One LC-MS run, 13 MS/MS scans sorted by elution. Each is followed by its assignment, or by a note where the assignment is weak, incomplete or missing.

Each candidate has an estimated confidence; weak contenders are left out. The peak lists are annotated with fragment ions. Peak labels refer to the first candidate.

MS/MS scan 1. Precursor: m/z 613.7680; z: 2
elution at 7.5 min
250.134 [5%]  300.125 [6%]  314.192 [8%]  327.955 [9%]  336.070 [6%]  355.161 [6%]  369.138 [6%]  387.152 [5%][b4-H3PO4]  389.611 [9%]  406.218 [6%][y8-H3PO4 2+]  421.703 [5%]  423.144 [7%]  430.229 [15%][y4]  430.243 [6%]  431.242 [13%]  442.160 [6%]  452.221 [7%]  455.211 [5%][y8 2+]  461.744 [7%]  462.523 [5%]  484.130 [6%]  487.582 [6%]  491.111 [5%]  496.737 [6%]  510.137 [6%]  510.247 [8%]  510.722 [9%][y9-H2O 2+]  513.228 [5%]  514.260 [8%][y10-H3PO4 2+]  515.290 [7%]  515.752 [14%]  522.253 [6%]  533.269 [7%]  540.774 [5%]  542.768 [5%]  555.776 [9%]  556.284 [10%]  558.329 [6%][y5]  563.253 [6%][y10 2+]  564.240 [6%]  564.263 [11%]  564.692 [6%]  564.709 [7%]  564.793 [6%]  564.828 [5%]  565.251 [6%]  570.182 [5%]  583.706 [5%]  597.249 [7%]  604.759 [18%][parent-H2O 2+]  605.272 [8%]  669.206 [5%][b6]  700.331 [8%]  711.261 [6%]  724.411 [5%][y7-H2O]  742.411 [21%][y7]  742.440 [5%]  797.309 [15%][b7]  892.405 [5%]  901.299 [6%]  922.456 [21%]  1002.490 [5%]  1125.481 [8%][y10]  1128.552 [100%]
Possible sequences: {"TSES(ph)PSKPGEK": "near certain"}
Modifications: phosphorylation on S4; Molecular formula: C47H80N13O23P; Cleavages seen: 5 of 10

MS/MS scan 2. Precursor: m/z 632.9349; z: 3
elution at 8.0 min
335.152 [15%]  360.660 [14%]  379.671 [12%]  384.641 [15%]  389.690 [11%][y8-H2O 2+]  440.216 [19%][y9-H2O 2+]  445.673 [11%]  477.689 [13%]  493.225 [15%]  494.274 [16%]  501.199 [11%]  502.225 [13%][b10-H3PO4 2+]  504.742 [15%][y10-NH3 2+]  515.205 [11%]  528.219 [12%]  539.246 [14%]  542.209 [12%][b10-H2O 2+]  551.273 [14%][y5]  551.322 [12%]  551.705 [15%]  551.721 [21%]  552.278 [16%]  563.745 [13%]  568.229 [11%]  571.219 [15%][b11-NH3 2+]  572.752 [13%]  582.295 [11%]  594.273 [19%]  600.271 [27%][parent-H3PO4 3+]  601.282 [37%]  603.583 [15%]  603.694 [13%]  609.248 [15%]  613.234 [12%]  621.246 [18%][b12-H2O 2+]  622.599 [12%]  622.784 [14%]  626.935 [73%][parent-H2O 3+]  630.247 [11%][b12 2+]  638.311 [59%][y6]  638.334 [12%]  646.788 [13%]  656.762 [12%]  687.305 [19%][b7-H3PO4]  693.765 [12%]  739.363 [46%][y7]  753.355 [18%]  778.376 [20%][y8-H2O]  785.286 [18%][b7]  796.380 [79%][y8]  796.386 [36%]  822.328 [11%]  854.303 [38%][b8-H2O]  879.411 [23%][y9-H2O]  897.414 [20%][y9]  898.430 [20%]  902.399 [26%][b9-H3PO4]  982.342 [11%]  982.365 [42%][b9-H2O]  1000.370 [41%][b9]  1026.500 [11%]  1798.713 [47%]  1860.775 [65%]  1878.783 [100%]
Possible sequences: {"SRTGSES(ph)SQTGTSTTSSR": "long shot", "SRTGS(ph)ESSQTGTSTTSSR": "long shot", "SRT(ph)GSESSQTGTSTTSSR": "long shot", "S(ph)RTGSESSQTGTSTTSSR": "long shot"}

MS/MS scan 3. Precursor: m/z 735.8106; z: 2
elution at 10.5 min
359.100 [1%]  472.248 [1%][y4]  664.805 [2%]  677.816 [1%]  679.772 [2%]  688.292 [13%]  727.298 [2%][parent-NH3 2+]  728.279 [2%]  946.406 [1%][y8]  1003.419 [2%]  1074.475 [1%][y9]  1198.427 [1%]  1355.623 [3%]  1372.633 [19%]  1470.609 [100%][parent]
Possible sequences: {"KTS(ph)QSEEEEAPR": "toss-up", "KT(ph)SQSEEEEAPR": "long shot"}

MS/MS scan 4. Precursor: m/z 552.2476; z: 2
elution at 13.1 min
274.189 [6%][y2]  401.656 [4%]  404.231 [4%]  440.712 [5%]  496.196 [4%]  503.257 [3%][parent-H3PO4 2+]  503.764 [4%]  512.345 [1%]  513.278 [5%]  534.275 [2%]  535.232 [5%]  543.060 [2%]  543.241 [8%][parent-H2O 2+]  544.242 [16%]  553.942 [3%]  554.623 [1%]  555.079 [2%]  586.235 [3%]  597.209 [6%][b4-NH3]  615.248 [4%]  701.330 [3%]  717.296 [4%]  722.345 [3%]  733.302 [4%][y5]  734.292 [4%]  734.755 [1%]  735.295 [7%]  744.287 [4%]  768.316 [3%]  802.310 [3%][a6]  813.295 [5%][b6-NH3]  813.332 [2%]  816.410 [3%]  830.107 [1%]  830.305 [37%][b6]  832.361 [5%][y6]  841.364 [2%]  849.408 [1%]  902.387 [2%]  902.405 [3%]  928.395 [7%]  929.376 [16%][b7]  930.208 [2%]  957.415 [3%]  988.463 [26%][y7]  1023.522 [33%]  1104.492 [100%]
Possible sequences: {"DRVY(ph)SEVR": "near certain"}
Modifications: phosphorylation on Y4; Molecular formula: C43H71N14O18P; Cleavages seen: 5 of 7

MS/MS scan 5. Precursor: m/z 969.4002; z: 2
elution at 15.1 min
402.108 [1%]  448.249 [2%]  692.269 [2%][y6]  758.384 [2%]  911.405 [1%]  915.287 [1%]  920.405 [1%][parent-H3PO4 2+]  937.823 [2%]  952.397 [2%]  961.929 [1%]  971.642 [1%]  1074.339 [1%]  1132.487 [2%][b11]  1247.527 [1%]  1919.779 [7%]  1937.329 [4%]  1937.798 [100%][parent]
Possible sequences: {"KTGVAGEDMQDNS(ph)GTYGK": "long shot", "KTGVAGEDMQDNSGTY(ph)GK": "long shot", "KTGVAGEDMQDNSGT(ph)YGK": "long shot"}

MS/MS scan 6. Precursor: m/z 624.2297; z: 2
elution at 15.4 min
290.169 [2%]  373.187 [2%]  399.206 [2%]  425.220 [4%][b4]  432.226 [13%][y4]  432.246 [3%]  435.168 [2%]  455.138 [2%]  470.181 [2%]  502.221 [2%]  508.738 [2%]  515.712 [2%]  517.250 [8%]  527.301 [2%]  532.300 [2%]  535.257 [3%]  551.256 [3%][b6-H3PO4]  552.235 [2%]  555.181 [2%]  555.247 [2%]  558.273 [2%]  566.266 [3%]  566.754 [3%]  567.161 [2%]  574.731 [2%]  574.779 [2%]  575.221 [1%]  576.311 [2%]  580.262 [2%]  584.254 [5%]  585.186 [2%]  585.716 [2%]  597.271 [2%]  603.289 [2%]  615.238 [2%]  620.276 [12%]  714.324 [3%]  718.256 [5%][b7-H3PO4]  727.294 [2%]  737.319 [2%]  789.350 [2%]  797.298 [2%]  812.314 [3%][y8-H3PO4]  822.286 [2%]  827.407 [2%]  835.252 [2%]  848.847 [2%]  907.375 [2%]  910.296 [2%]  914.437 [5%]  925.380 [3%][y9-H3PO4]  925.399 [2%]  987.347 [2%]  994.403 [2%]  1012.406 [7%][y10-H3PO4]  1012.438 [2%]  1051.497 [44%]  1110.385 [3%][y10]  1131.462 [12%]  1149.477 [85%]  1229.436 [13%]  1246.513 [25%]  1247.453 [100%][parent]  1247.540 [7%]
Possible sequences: {"HSLSGS(ph)S(ph)PGMK": "toss-up", "HSLS(ph)GSS(ph)PGMK": "long shot", "HS(ph)LSGSS(ph)PGMK": "long shot"}

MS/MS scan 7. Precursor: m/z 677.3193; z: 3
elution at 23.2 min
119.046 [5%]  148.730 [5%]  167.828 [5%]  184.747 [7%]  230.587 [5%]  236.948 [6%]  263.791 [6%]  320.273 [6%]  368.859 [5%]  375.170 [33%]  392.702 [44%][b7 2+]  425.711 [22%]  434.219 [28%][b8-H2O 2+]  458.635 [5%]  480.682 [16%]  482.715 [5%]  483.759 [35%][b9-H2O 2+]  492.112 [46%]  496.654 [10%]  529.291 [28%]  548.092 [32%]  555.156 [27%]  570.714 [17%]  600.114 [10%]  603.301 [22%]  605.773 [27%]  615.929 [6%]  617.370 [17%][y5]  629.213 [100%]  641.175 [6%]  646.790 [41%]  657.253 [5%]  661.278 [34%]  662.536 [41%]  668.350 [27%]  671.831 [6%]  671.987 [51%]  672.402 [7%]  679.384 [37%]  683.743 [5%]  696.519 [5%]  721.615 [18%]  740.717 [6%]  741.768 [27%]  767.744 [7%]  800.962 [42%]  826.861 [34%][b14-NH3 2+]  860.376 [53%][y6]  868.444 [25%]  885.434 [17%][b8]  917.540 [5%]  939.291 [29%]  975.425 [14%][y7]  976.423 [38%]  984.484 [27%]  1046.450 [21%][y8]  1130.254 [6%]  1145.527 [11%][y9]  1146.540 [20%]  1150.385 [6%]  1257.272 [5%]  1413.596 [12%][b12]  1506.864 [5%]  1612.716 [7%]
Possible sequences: {"RVEAAQETVADY(ph)QQTIK": "very likely"}
Modifications: phosphorylation on Y12; Molecular formula: C83H137N24O33P; Cleavages seen: 6 of 16

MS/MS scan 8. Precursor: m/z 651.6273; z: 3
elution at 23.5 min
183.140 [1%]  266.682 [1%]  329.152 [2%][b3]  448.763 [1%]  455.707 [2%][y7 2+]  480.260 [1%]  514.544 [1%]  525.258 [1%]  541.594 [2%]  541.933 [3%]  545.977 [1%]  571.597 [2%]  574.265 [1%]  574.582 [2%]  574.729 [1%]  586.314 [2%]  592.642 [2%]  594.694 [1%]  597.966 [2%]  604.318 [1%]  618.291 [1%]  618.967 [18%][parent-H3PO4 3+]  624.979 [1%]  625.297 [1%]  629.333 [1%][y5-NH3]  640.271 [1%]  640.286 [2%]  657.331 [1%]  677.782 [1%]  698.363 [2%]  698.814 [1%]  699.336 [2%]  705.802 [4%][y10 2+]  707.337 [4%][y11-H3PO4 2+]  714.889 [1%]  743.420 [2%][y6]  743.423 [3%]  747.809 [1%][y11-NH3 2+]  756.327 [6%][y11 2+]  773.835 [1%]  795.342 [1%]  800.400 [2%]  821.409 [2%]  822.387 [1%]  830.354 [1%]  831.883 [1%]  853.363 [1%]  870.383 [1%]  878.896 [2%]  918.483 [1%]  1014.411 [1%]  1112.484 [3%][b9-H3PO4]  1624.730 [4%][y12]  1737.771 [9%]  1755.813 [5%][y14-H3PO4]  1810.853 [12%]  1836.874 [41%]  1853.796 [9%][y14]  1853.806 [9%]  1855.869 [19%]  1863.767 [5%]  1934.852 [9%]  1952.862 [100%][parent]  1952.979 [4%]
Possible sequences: {"VDNLTY(ph)RTS(ph)PDSLRR": "likely", "VDNLTYRT(ph)S(ph)PDSLRR": "long shot", "VDNLTY(ph)RT(ph)SPDSLRR": "long shot"}

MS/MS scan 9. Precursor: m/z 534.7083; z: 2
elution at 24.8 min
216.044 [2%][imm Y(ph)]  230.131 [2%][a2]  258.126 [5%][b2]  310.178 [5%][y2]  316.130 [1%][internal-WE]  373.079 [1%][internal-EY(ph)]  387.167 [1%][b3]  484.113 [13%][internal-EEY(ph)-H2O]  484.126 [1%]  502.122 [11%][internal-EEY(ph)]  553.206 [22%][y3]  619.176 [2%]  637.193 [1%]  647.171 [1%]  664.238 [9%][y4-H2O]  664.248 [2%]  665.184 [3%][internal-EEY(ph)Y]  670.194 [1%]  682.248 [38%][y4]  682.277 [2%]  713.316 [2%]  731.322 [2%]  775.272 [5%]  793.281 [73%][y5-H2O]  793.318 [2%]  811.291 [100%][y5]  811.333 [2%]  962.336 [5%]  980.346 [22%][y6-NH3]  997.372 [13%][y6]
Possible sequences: {"AWEEY(ph)YK": "very likely"}
Modifications: phosphorylation on Y5; Molecular formula: C48H62N9O17P; Cleavages seen: 5 of 6

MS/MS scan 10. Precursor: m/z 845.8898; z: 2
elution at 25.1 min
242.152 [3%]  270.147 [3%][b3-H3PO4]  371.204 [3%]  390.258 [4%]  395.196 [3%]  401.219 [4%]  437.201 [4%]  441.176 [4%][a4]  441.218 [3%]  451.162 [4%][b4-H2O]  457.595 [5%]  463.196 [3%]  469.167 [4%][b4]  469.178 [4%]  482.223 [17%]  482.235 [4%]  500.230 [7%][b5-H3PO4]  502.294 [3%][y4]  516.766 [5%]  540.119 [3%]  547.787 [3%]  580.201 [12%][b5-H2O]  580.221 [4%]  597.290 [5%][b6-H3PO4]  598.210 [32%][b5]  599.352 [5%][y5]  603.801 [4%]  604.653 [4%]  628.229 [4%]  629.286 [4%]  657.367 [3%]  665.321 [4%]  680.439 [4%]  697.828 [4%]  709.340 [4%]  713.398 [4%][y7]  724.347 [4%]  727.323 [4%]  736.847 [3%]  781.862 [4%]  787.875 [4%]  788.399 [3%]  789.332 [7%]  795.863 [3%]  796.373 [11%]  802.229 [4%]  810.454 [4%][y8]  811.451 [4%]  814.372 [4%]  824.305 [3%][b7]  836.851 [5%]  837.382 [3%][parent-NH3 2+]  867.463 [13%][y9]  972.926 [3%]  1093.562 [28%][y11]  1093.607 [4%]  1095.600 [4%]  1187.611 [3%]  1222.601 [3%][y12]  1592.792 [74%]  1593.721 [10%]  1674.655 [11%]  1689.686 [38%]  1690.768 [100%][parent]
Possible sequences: {"S(ph)SITEPEGPGGPNIQK": "toss-up", "SS(ph)ITEPEGPGGPNIQK": "long shot", "SSIT(ph)EPEGPGGPNIQK": "long shot"}

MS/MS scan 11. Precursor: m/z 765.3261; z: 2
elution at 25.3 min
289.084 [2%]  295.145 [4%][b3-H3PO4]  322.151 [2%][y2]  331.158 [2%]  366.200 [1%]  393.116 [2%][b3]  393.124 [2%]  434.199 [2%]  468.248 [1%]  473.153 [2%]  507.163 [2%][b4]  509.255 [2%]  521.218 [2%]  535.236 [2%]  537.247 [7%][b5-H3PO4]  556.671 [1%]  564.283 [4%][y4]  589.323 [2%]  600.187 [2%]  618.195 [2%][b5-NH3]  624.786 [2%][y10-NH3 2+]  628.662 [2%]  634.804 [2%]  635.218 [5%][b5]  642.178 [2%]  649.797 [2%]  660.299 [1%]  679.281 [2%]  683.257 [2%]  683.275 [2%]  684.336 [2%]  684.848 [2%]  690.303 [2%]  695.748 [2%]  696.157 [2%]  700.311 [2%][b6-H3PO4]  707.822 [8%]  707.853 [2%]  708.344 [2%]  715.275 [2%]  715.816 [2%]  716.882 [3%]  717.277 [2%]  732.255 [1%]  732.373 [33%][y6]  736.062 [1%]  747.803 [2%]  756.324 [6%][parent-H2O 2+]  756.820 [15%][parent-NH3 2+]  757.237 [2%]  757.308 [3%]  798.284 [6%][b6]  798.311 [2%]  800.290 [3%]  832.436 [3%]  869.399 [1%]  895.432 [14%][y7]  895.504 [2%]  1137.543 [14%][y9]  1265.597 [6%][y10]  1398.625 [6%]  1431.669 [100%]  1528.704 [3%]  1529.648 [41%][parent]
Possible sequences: {"S(ph)PQNQYPAELM(ox)R": "near certain"}
Modifications: phosphorylation on S1 and oxidation on M11; Molecular formula: C61H97N18O24PS; Cleavages seen: 7 of 11

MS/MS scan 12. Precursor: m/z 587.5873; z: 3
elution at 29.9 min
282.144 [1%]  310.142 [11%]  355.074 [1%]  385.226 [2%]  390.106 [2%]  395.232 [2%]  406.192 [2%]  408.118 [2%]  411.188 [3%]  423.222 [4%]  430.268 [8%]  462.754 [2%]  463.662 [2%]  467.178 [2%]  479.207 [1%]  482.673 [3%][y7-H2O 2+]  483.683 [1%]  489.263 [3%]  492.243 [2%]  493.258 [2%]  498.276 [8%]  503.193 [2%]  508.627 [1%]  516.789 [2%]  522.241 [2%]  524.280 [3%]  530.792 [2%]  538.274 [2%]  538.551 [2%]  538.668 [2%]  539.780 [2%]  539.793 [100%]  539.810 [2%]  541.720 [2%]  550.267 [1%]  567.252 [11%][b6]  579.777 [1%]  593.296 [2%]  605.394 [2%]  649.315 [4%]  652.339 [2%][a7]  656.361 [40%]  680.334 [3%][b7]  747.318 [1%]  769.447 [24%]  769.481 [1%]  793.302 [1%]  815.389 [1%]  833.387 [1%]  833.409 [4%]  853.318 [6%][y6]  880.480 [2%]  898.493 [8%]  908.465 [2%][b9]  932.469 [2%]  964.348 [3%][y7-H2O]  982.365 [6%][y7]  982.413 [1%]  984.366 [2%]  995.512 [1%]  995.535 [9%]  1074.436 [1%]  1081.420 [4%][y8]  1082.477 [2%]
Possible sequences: {"HAEASAIVEY(ph)AYNDK": "toss-up", "HAEASAIVEYAY(ph)NDK": "toss-up"}

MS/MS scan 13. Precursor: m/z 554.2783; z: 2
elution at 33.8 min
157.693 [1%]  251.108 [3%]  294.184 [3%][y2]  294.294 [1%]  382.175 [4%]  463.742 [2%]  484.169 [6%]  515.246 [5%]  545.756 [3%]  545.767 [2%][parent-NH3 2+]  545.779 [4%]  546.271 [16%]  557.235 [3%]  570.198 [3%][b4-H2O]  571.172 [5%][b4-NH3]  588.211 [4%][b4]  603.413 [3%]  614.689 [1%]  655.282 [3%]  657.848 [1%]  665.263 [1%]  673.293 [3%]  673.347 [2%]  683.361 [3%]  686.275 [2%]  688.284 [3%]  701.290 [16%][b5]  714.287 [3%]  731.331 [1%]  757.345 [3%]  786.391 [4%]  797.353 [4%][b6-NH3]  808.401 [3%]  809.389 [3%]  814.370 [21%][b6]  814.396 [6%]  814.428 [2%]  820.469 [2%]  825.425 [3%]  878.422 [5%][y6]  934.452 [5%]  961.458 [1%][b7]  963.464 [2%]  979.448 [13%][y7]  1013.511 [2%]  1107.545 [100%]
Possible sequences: {"KTY(ph)DLLFK": "near certain"}
Modifications: phosphorylation on Y3; Molecular formula: C50H79N10O16P; Cleavages seen: 6 of 7

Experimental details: Species: Homo sapiens. The sample: strain: HEK293T; material: cell lysate; extract: TiO2 phosphopeptide enrichment. Digest: trypsin.